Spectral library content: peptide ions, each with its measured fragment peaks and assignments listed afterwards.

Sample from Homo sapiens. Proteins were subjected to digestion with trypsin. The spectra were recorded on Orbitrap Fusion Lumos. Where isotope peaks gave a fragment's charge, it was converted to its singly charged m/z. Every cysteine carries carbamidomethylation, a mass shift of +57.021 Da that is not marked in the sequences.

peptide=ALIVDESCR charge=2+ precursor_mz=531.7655
- 110.071 [1]
- 120.081 [3]
- 129.102 [5]
- 136.076 [3]
- 147.113 [2]
- 157.134 [18] (a(2))
- 175.119 [4] (y(1))
- 185.128 [23] (b(2))
- 185.165 [9] (internal IV-CO)
- 199.180 [2]
- 213.159 [5] (internal IV)
- 215.139 [3]
- 232.140 [2]
- 233.095 [4]
- 244.093 [7]
- 253.191 [3]
- 261.090 [3]
- 288.204 [2]
- 298.212 [13] (b(3))
- 343.161 [2]
- 397.282 [2] (b(4))
- 416.670 [3]
- 422.182 [4] (y(3))
- 439.706 [2] (y(7)++)
- 444.219 [2]
- 452.186 [7]
- 466.188 [3]
- 474.699 [3]
- 475.191 [14]
- 487.707 [39]
- 501.685 [4]
- 514.694 [7]
- 523.206 [4]
- 523.700 [100]
- 551.224 [12] (y(4))
- 603.309 [3]
- 607.282 [5]
- 666.251 [54] (y(5))
- 702.378 [2]
- 720.367 [6]
- 765.319 [80] (y(6))
- 786.367 [2]
- 801.447 [3]
- 802.429 [3]
- 819.435 [5]
- 851.274 [3]
- 878.403 [41] (y(7))
- 1018.390 [3]
Certainty: 99%